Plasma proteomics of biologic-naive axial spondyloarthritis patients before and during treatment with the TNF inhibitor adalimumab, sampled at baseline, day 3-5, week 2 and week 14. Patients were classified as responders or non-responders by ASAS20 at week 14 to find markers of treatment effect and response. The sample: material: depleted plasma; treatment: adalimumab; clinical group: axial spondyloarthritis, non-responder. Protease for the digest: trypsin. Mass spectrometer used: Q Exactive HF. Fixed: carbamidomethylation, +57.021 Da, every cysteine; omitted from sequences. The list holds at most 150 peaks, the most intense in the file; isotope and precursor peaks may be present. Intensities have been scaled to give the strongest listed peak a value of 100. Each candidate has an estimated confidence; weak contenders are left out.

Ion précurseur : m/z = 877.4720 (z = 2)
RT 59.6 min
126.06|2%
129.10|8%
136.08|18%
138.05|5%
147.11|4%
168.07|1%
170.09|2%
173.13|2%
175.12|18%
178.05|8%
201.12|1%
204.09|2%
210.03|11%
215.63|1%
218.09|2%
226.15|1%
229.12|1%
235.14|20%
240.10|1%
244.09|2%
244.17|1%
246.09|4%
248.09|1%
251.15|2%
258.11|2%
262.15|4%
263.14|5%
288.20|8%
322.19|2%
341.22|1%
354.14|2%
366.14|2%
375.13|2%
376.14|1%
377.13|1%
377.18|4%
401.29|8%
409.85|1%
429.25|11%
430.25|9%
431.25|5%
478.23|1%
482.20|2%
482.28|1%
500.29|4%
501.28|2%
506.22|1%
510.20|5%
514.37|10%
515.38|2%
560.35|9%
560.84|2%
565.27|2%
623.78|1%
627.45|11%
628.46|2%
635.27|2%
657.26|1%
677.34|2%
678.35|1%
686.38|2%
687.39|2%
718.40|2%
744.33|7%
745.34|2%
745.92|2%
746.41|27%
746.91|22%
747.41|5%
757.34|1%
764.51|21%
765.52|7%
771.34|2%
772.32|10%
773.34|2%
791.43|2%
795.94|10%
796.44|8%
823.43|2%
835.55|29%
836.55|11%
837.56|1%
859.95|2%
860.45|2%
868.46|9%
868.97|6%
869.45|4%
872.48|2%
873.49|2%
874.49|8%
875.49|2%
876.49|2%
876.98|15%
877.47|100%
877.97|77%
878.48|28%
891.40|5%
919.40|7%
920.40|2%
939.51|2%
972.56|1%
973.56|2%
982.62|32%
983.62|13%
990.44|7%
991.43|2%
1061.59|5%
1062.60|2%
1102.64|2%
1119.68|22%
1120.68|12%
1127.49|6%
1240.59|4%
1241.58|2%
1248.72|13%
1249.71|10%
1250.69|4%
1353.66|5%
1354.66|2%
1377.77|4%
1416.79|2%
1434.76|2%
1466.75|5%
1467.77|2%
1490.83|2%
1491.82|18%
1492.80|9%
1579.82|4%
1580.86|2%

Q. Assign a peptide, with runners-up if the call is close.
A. YVGGQ[Deamidated]EHFAHLLILR
Posterior probability: 99%
Other possibilities: none found

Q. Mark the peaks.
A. 136.08 [imm. Y], 175.12 [y1], 235.14 [a2], 244.09 [internal GGQ[Deamidated]], 251.15 [internal HL], 263.14 [b2], 288.20 [y2], 322.19 [internal AHL], 377.18 [b4], 401.29 [y3], 478.23 [a5], 506.22 [b5], 514.37 [y4], 515.38 [y4 13C], 560.35 [y9 2+], 560.84 [y9 2+ 13C], 627.45 [y5], 628.46 [y5 13C], 635.27 [b6], 677.34 [b12 2+], 744.33 [a7], 745.34 [a7 13C], 746.41 [y13 2+], 746.91 [y13 2+ 13C], 747.41 [y13 2+ 13C2], 764.51 [y6], 765.52 [y6 13C], 772.32 [b7], 795.94 [y14 2+], 796.44 [y14 2+ 13C], 835.55 [y7], 836.55 [y7 13C], 837.56 [y7 13C2], 868.46 [parent-H2O 2+], 868.97 [parent-H2O 2+ 13C], 877.47 [parent 2+], 877.97 [parent 2+ 13C], 878.48 [parent 2+ 13C2], 891.40 [a8], 919.40 [b8], 920.40 [b8 13C], 982.62 [y8], 983.62 [y8 13C], 990.44 [b9], 991.43 [b9 13C], 1102.64 [y9-NH3], 1119.68 [y9], 1120.68 [y9 13C], 1127.49 [b10], 1240.59 [b11], 1248.72 [y10], 1353.66 [b12], 1354.66 [b12 13C], 1377.77 [y11], 1416.79 [y12-H2O], 1466.75 [b13], 1467.77 [b13 13C], 1491.82 [y13], 1579.82 [b14]

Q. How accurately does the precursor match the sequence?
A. The deviation from the calculated m/z of 877.4728 is -1.0 ppm.

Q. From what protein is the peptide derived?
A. Alpha-1-acid glycoprotein 1 (ORM1, P02763), residues 109 to 123.